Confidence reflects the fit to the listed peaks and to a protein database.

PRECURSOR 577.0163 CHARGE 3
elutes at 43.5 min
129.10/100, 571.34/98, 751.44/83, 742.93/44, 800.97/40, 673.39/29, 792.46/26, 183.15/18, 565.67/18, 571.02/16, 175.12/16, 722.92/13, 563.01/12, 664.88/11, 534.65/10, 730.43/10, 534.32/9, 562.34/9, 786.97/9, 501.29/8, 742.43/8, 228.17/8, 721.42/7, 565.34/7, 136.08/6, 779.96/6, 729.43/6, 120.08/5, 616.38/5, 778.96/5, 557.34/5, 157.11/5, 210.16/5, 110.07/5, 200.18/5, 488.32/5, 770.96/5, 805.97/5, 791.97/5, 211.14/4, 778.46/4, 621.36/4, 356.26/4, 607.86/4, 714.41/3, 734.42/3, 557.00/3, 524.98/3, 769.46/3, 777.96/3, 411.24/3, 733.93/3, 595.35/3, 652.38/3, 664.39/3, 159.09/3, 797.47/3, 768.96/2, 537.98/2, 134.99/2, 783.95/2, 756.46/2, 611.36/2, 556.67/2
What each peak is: 175.12 y1 +R | 488.32 y4 +LVT | 616.38 y11++ | 673.39 y12++ +N | 722.92 y13++ +V | 751.44 y14++ +G | 501.29 y14+++ | 800.97 y15++ +V | 534.32 y15+++ | 228.17 b2 +KV | 621.36 b12++ | 777.96 b15++ +LVT | 157.11 y1-H2O | 607.86 y11-NH3++ | 664.39 y12-H2O++ | 664.88 y12-NH3++ | 714.41 y13-NH3++ | 742.43 y14-H2O++ | 742.93 y14-NH3++ | 791.97 y15-H2O++ | 792.46 y15-NH3++ | 210.16 b2-H2O | 211.14 b2-NH3 | 768.96 b15-H2O++ | 769.46 b15-NH3++ | 200.18 a2 | 571.02 precursor-H2O+++ | 571.34 precursor-NH3+++ | 120.08 immonium F | 534.65 y15+++ M+1 | 778.46 b15++ M+1 | 778.96 b15++ M+2
Interpretation: KVGVNGFGRIGRLVTR
ID confidence: high, 90%
Modifications: none | Chemical formula: C76H133N27O19 | Monoisotopic mass: 1728.0271 Da | Precursor error: -0.0 ppm | Source protein: Glyceraldehyde-3-phosphate dehydrogenase (GAPDH, P04406)

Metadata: Species in the dataset: Escherichia coli and Homo sapiens. Enzyme: none (no digestion step). Recorded with HCD fragmentation (instrument: Orbitrap Exploris 480).